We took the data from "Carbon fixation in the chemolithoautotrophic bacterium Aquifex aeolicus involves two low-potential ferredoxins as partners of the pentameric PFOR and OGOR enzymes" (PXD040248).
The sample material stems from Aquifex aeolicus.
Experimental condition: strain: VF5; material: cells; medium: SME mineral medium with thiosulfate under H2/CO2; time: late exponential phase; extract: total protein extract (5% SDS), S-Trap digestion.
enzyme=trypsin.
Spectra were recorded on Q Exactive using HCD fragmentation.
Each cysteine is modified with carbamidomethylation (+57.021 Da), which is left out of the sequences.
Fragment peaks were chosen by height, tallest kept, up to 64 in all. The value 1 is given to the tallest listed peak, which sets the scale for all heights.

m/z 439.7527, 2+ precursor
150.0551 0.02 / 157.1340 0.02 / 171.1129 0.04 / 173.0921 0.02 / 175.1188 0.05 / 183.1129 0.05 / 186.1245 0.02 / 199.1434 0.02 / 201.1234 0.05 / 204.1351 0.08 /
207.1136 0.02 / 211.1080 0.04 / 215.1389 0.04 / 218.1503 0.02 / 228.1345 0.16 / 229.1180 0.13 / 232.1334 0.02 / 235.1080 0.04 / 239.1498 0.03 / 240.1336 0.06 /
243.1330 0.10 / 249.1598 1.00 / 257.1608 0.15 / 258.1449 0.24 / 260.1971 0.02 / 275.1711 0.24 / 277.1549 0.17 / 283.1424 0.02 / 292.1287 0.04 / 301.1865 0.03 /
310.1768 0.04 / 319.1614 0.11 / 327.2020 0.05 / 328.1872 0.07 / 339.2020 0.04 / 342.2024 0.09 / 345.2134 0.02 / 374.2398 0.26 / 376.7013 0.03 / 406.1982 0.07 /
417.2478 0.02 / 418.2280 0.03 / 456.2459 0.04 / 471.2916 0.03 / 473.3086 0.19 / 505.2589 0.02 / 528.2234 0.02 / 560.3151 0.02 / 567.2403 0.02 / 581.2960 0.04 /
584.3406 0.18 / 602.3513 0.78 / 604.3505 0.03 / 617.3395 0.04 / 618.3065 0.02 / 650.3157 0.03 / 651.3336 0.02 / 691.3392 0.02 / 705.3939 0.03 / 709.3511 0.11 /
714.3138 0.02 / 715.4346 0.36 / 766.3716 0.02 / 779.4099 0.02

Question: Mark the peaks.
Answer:
199.14 internal VV
201.12 internal EV-28
211.11 internal EV-18
215.14 internal LE-28
228.13 internal VQ
229.12 internal EV
243.13 internal LE
249.16 a2
257.16 y2-18
258.14 y2-17
275.17 y2
277.15 b2
310.18 internal EVV-18
327.20 internal VVQ
328.19 internal EVV
342.20 internal LEV
374.24 y3
406.20 b3
456.25 internal EVVQ
473.31 y4
584.34 y5-18
602.35 y5
715.43 y6

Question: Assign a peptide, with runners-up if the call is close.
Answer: YLEVVQK (99%)